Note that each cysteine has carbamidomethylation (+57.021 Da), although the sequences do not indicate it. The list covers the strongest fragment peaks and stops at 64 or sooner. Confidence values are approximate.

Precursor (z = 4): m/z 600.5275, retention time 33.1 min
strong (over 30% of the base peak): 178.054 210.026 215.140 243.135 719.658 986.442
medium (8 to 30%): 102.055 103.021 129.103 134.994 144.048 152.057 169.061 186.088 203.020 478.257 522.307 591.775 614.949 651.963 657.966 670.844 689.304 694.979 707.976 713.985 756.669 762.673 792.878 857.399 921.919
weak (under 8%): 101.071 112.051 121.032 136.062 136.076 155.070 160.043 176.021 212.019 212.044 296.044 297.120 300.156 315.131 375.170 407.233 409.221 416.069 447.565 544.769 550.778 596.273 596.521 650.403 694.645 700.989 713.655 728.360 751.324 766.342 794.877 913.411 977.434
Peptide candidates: {"LEGQEEEEDNRDSSMKLSFR": "secure"}
Chemical formula: C97H155N29O40S
Cleavages seen: 13 of 19
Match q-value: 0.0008
Taxon: Homo sapiens
Measured neutral mass: 2398.081 Da
Order not shown by the fragments: N10-D12, S13-M15, S18-R20
Peak annotations: [(101.071, "Imm-Q"), (102.055, "Imm-E"), (186.088, "int(GQ)"), (215.140, "a2"), (243.135, "b2"), (297.120, "int(EGQ-H2O)"), (300.156, "b3"), (315.131, "int(EGQ)"), (409.221, "y3"), (447.565, "y11+++"), (478.257, "y8++"), (522.307, "y4"), (596.273, "prec-NH3++++"), (596.521, "prec-NH3++++ M+1"), (614.949, "y15+++"), (650.403, "y5"), (657.966, "y16+++"), (670.844, "y11++"), (719.658, "y18+++"), (728.360, "y12++"), (762.673, "y19+++"), (792.878, "y13++"), (857.399, "y14++"), (913.411, "y15-NH3++"), (921.919, "y15++"), (977.434, "y16-H2O++"), (986.442, "y16++")]

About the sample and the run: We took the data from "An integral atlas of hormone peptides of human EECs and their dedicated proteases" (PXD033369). The sample originates from Homo sapiens. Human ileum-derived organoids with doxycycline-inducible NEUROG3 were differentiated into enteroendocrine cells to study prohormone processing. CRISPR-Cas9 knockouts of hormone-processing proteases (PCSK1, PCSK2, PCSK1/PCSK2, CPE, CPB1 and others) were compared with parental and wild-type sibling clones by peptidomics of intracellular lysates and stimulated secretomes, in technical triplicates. The sample: genotype: PCSK2 knockout. Enzymatic digestion was performed using trypsin. Acquisition instrument: Orbitrap Exploris 480.